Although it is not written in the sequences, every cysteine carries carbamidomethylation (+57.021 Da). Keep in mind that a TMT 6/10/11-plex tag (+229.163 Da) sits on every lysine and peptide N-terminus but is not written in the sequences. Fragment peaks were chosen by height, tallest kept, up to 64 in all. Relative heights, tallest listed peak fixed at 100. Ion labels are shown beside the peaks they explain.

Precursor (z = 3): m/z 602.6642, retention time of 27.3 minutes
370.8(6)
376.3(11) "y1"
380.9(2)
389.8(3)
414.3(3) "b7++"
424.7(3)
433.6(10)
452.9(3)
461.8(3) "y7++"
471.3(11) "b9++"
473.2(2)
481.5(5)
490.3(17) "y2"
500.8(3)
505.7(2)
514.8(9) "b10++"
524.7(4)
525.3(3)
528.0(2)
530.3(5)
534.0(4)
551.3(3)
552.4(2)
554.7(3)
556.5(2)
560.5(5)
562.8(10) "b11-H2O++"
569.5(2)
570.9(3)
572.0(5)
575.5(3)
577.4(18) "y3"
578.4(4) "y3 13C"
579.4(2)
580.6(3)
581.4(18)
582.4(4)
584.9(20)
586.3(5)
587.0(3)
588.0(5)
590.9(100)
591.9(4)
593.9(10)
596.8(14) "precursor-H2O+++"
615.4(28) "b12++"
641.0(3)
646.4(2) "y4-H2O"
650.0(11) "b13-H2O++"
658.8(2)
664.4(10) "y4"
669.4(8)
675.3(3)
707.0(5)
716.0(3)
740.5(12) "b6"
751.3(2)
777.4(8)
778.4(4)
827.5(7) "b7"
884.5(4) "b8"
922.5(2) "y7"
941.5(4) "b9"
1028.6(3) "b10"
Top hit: PAASIASGGSNSSNK (very high, 99%)
Mods: only the fixed ones
Monoisotopic mass: 1804.9685 Da
Precursor mass error: +1.3 ppm
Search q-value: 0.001
Protein match: SWI/SNF-related matrix-associated actin-dependent regulator of chromatin subfamily A member 5 (SMARCA5, O60264)
Protein's organism: Homo sapiens
Observed mass: 1804.971 Da
Order not shown by the fragments: P1-A6

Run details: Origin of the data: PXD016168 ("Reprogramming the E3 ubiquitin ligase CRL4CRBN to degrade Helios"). Material from Homo sapiens was analysed. Conditions of this sample: run type: fraction series; strain: Jurkat; material: cells; health: T-cell acute lymphoblastic leukemia cell line; time: 4 hours; tmt channels: vehicle (DMSO) x3, ALV1 1 µM, ALV2 1 µM; fraction: 9. Proteolysis: trypsin. The instrument in this experiment was Orbitrap Fusion Lumos; ions were fragmented by CID. Fragment tolerance: 0.5 m/z.